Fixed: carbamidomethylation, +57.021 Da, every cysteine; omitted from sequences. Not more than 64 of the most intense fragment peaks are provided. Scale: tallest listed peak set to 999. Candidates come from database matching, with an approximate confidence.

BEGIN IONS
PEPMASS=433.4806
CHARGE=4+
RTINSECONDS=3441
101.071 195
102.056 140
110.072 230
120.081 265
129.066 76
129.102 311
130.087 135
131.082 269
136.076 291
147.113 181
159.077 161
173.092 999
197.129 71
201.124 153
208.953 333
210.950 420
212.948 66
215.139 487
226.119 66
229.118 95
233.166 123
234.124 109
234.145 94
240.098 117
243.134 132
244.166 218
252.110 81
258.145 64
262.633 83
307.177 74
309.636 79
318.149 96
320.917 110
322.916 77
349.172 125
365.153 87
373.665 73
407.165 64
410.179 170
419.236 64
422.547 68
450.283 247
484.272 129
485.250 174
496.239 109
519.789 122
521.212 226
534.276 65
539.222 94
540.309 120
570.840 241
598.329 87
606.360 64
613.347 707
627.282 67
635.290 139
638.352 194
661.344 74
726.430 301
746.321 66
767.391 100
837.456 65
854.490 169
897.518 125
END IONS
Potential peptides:
* LESAHNPQQIYFRK - secure, 99%
Modifications: none; Precursor mass error: +1.9 ppm; Share of listed intensity explained: 40%; Bonds covered: 7 of 13; Measured neutral mass: 1729.893 Da
Fragment matches: imm. Q 101.071; imm. E 102.056; imm. H 110.072; imm. F 120.081; y1-18 129.102; y1-17 130.087; imm. Y 136.076; y1 147.113; a2 215.139; b2 243.134; y4^2 307.177; int. SAHN 410.179; y6-17^2 419.236; y3 450.283; y8^2 540.309; y4 613.347; y5 726.430; y6-17 837.456; y6 854.490

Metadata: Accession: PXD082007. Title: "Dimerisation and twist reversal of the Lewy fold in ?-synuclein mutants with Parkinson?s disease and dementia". Source organism: Homo sapiens. The sample: material: brain; extract: sarkosyl-insoluble fraction; method: label-free LC-MS/MS, Q Exactive Plus. Peptides were generated by digestion with trypsin. The spectra were recorded with HCD fragmentation.